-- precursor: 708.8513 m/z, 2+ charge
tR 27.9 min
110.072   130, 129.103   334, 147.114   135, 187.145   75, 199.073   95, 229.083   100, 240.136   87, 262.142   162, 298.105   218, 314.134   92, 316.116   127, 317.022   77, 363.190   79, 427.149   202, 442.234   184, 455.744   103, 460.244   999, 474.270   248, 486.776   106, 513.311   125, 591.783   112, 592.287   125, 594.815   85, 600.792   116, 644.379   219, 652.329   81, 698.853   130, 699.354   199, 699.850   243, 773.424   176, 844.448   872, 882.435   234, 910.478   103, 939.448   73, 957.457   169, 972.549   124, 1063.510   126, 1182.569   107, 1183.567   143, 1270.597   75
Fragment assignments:
- 147.114: y1
- 262.142: y2
- 363.190: y3
- 460.244: y4
- 844.448: y8
- 972.549: y9
- 486.776: y9^2
- 594.815: y11^2
- 652.329: y12^2
- 229.083: b2
- 316.116: b3
- 957.457: b9
- 1270.597: b12
- 129.103: y1-H2O
- 442.234: y4-H2O
- 298.105: b3-H2O
- 427.149: b4-H2O
- 939.448: b9-H2O
- 699.850: parent-H2O^2
- 314.134: int(PTD)
Putative peptide: (ac)-ADSEKPSSIPTDK
Probability: 0.99
Mods: acetylation on the N-terminus | Monoisotopic mass: 1415.6780 Da | Matched intensity: 62% | Protein match: Procollagen-lysine,2-oxoglutarate 5-dioxygenase 2 (PLOD2, O00469) | Species: Homo sapiens | Precursor neutral mass: 1415.688 Da | Residues whose order the peaks leave open: P6-I9

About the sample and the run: Origin (species): Homo sapiens. How were the ions fragmented? By HCD.